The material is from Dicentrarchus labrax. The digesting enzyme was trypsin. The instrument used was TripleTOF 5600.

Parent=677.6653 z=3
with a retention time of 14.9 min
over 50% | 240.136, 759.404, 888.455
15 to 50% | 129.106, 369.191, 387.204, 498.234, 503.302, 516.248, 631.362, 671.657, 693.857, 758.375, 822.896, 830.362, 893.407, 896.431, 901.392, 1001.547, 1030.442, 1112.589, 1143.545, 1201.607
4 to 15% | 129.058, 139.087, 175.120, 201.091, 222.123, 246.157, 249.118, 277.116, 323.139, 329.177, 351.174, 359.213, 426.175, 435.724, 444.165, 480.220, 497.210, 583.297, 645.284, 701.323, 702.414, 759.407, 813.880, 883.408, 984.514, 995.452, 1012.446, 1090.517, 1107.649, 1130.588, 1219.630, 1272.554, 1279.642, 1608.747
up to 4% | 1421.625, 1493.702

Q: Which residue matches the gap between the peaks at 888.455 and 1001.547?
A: The gap comes to 113.092. The residue that fits is leucine or isoleucine (L/I), residue mass 113.084.

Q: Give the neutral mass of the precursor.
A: Neutral mass = 3 × (m/z − 1.00728) = 2029.974 Da.

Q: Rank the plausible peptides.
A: (-17.03)-QKFEEGQAELEGAQKEAR
Est. probability: 99%

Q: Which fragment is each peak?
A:
ion	m/z
y1	175.12
b2-H2O	222.12
b2	240.14
y2	246.16
a3	359.21
b3-H2O	369.19
b3	387.20
y8-H2O++	435.72
b4-H2O	498.23
y4	503.30
b4	516.25
y5	631.36
b5	645.28
parent-H2O+++	671.66
y13++	693.86
y14++	758.38
y7	759.41
y15-H2O++	813.88
y15++	822.90
b7	830.36
b8-H2O	883.41
y8	888.46
b16++	893.41
y16++	896.43
b8	901.39
y9-NH3	984.51
y9	1001.55
b9-H2O	1012.45
b9	1030.44
y10-H2O	1112.59
y10	1130.59
b10	1143.55
y11	1201.61
b11	1272.55

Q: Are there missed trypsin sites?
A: It contains 2, located after K2 and K15.

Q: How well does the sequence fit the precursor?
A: m/z (calc) = 677.6641; error = +1.8 ppm.